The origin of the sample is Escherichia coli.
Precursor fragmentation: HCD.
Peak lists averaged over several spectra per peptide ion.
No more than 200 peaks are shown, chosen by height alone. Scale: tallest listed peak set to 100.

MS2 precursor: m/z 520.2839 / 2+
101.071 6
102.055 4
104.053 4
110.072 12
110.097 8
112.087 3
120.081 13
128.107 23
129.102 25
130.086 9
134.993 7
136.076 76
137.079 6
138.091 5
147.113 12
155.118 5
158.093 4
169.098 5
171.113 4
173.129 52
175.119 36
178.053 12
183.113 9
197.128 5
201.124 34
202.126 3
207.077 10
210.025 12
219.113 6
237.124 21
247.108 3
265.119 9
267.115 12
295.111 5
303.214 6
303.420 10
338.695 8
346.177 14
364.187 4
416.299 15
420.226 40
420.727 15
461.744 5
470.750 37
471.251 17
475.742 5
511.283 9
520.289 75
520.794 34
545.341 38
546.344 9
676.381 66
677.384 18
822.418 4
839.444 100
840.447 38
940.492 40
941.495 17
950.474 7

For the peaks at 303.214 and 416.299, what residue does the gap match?
Observed 113.085, residue mass 113.084, matched to leucine or isoleucine (L/I).

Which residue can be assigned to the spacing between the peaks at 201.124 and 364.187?
Gap 163.063: tyrosine (Y), residue mass 163.063.

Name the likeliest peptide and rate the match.
VTYMELKR, 99%

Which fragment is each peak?
y6	839.444
imm Y	136.076
precursor^2+	520.289
y5	676.381
a2	173.129
y7	940.492
y6^2+	420.226
y4	545.341
y6 13C	840.447
y7^2+	470.750
y1	175.119
b2	201.124
precursor^2+ 13C	520.794
internal-TY-CO	237.124
y5 13C	677.384
y7^2+ 13C	471.251
y7 13C	941.495
y6^2+ 13C	420.727
y3	416.299
b3-H2O	346.177
internal-YM-CO	267.115
b2-H2O	183.113
precursor-H2O^2+	511.283
y4 13C	546.344
internal-TY	265.119
y5^2+	338.695
y2	303.214
imm Y 13C	137.079
y7-H2O^2+	461.744
internal-YM	295.111
b3	364.187
imm E	102.055
y6-NH3	822.418
imm M	104.053
y1-NH3	158.093
imm R-NH3	112.087
b2 13C	202.126
internal-TY-H2O	247.108

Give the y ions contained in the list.
y1, y2, y3, y4, y5, y6 and y7.

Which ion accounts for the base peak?
The m/z 839.444 peak is y6, meaning the last 6 residues (YMELKR), charge 1+.

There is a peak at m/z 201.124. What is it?
m/z: 201.124 | Ion: b2 | Description: the first 2 residues (VT), charge 1+

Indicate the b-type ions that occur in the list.
b2 and b3.